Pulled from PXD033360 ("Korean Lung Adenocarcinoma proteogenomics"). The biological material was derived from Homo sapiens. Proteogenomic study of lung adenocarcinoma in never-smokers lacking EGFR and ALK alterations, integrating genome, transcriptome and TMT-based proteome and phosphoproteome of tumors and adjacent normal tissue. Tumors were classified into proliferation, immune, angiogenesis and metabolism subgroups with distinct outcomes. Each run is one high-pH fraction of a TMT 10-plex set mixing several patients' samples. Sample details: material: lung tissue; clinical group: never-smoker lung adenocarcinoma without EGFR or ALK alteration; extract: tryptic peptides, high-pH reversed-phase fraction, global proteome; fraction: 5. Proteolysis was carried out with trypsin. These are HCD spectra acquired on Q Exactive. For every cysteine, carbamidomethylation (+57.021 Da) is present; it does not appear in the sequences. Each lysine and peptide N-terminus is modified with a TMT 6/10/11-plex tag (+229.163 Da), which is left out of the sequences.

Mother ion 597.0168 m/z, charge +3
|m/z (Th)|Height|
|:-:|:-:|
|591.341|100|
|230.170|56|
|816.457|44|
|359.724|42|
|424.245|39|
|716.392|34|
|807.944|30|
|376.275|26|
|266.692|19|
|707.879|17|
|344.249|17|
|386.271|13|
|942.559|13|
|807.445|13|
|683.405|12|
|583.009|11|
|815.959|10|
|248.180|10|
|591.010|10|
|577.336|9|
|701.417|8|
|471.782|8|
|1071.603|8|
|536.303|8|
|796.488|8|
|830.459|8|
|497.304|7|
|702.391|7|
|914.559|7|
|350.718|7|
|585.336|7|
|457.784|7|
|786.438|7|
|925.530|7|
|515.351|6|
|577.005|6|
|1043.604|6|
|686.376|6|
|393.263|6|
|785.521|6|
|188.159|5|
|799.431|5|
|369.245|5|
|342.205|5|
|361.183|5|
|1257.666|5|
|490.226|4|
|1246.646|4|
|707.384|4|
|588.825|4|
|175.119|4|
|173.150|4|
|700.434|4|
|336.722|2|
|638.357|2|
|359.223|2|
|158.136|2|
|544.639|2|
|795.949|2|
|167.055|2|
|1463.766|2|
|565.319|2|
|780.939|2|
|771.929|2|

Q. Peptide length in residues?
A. The peptide is 11 residues long.

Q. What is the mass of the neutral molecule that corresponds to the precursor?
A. Multiplying (m/z − 1.00728) by 3 gives a neutral mass of 1788.029 Da.

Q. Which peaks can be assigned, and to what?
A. y1 = 376.275; y2++ = 266.692; y4++ = 359.724; y5++ = 424.245; y8++ = 588.825; y9++ = 638.357; y10++ = 702.391; b1 = 386.271; b4 = 700.434; b4++ = 350.718; b6 = 942.559; b6++ = 471.782; b7 = 1071.603; b7++ = 536.303; b9 = 1257.666; b10++ = 707.384; y2-NH3 = 515.351; y4-NH3 = 701.417; y5-NH3 = 830.459; b2-NH3 = 497.304; b4-NH3 = 683.405; b4-NH3++ = 342.205; b5-NH3 = 796.488; b6-NH3 = 925.530; a6 = 914.559; a7 = 1043.604; p-H2O+++ = 591.010; p-NH3+++ = 591.341; cleaved tag = 230.170

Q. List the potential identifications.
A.
  RQVSIEEGERK	0.99

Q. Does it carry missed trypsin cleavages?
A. Cleavage did not occur after R1 and R10; the total is 2.

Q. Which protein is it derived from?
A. Ras-related protein Rab-6A (RAB6A, P20340), residues 134 to 144; number of other genes with the same peptide: 1.

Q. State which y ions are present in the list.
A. y1, y2, y4, y5, y8, y9 and y10.

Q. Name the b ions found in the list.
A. b1, b4, b6, b7, b9 and b10.